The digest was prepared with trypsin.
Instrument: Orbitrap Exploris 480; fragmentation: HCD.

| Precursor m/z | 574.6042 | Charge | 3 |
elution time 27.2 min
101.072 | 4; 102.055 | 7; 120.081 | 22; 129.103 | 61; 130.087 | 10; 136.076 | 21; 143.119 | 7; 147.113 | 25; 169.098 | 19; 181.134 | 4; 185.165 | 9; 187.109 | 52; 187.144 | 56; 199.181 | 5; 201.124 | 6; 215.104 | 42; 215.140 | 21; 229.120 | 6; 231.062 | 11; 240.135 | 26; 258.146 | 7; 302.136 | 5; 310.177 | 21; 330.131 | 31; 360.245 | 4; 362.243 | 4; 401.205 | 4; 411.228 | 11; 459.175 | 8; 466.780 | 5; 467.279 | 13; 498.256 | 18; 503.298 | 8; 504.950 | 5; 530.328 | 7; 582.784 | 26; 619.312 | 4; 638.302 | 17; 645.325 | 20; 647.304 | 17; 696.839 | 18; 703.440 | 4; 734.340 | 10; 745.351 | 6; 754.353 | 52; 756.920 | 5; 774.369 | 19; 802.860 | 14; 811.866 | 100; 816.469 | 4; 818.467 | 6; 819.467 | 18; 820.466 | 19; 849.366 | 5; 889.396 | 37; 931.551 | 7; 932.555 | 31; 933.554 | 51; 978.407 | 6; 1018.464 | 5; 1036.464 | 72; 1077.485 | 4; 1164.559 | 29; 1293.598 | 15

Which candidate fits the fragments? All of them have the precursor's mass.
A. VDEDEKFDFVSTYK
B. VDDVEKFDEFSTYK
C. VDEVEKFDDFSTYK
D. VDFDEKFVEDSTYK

Answer: B
Per candidate, the matched b and y ions number 9 for A, 18 for B, 9 for C and 8 for D.

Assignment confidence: 99%
Fragment annotation: [(102.055, "immonium E"), (120.081, "immonium F"), (129.103, "y1-18"), (130.087, "y1-17"), (136.076, "immonium Y"), (147.113, "y1"), (187.109, "a2"), (201.124, "internal VE-28"), (215.104, "b2"), (229.120, "internal VE"), (231.062, "internal DD"), (240.135, "internal EK-18"), (258.146, "internal EK"), (302.136, "a3"), (310.177, "y2"), (330.131, "b3"), (411.228, "y3"), (459.175, "internal DDVE"), (498.256, "y4"), (582.784, "y9^2"), (638.302, "y10-18^2"), (645.325, "y5"), (647.304, "y10^2"), (696.839, "y11^2"), (745.351, "y12-18^2"), (754.353, "y12^2"), (774.369, "y6"), (802.860, "y13-18^2"), (811.866, "y13^2"), (889.396, "y7"), (1036.464, "y8"), (1077.485, "b9"), (1164.559, "y9"), (1293.598, "y10")]
Likely also present: TIIDEIVSKK [z=2] - b2 215.140, y3 362.243, y6 703.440, y7 818.467, y8 931.551